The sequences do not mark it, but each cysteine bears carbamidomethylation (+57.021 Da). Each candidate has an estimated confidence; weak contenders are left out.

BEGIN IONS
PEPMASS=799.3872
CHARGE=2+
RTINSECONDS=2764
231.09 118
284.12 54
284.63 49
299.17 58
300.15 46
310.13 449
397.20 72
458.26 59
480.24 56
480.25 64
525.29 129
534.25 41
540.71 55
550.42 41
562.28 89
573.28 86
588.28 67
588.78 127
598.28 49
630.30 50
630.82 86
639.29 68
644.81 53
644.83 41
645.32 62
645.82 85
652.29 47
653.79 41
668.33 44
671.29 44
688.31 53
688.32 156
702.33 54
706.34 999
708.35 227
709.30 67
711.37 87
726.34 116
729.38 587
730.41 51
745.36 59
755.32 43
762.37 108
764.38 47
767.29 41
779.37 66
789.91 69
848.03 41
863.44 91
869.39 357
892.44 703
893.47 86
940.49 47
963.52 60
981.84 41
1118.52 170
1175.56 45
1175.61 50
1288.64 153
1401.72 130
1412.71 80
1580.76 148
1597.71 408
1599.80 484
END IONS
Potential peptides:
1) KLTDDGVYPEGLYQ	very high
Formula: C72H108N16O25; Monoisotopic mass: 1596.7672 Da; Precursor error: -4.6 ppm; Explained intensity: 52%; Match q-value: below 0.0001; Order not shown by the fragments: K1-D4, P9-E10
Fragment annotation:
m/z 310.13: y2+
m/z 480.25: y4+
m/z 706.34: y6+
m/z 869.39: y7+
m/z 458.26: b4+
m/z 573.28: b5+
m/z 630.30: b6+
m/z 729.38: b7+
m/z 892.44: b8+
m/z 1118.52: b10+
m/z 1175.56: b11+
m/z 588.28: b11++
m/z 1288.64: b12+
m/z 644.83: b12++
m/z 726.34: b13++
m/z 688.32: y6-H2O+
m/z 711.37: b7-H2O+
m/z 300.15: int. EGL
m/z 397.20: int. PEGL

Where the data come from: The digesting enzyme was trypsin.